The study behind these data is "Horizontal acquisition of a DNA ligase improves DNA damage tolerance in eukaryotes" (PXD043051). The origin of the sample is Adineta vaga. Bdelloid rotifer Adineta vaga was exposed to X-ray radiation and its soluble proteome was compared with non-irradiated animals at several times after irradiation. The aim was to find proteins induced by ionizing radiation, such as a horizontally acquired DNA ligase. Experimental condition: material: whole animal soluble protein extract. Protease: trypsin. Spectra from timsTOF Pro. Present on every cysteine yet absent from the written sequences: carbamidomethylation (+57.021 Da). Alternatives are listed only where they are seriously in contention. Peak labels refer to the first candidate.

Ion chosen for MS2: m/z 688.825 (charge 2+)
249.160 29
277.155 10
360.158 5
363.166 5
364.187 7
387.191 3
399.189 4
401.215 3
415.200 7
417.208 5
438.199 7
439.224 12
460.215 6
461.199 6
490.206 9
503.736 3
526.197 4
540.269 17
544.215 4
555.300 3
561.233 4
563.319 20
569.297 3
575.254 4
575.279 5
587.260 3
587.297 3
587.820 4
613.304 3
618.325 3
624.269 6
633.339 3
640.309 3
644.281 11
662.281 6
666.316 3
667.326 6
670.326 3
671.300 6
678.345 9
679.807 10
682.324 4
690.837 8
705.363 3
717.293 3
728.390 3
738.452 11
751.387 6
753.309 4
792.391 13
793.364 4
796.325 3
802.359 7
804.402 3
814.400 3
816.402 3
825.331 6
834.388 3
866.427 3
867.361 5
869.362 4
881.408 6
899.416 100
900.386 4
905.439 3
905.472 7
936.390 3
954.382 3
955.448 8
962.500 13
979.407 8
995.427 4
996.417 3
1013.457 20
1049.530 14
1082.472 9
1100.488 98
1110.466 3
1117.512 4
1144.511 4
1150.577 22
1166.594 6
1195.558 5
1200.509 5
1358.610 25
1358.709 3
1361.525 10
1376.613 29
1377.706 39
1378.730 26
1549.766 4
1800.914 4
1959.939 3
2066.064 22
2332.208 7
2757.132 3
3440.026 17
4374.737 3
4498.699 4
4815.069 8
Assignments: y4 = 540.269 | y6 +DF = 802.359 | y7 +P = 899.416 | y8 +N = 1013.457 | y9 +S = 1100.488 | b2 +YI = 277.155 | b3 +S = 364.187 | b5 +NP = 575.279 | y7-H2O = 881.408 | y9-H2O = 1082.472 | y10-H2O = 1195.558 | b4-H2O = 460.215 | b4-NH3 = 461.199 | a2 = 249.160 | internal PDF = 360.158 | internal PDFTY = 624.269 | internal PDFTYE = 753.309
Possible sequences: {"YISNPDFTYEK": "99%"}
Modifications: none; Precursor neutral mass: 1375.635 Da